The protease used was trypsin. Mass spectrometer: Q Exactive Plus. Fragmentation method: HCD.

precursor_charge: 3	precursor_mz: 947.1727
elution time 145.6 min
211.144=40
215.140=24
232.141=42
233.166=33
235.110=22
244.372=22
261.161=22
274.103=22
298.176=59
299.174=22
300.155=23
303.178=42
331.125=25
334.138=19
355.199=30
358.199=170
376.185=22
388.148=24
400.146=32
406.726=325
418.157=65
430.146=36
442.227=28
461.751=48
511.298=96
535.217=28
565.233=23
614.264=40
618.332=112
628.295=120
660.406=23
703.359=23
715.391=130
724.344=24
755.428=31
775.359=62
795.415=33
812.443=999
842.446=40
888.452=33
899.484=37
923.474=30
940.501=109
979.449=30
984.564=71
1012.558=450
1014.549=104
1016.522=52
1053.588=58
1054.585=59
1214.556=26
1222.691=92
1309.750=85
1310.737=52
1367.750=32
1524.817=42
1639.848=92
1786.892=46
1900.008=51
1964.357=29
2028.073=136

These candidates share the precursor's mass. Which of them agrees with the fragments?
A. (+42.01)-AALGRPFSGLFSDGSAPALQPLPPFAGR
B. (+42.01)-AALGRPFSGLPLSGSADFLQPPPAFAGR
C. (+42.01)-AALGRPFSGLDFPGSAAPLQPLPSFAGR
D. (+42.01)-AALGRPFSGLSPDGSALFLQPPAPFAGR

The answer is B.

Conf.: confident, 99%
Peak assignments:
812.443	y8
1012.558	b10
406.726	y8^2
358.199	y7^2
2028.073	b20
715.391	y7
618.332	y6
940.501	y9
1014.549	b20^2
511.298	b5
1639.848	b17
1222.691	b12
1309.750	b13
984.564	a10
1054.585	y10+i
298.176	b3
1053.588	y10
1900.008	b19
1786.892	b18
232.141	y2
303.178	y3
1524.817	b16
211.144	internal-LP
842.446	b8
899.484	b9
795.415	y8-NH3
233.166	internal-FL-CO
755.428	b7
355.199	b4
923.474	y9-NH3
442.227	internal-PLSGS
331.125	internal-GSAD
235.110	internal-FS
261.161	internal-FL
376.185	internal-DFL
274.103	internal-SAD
334.138	internal-ADF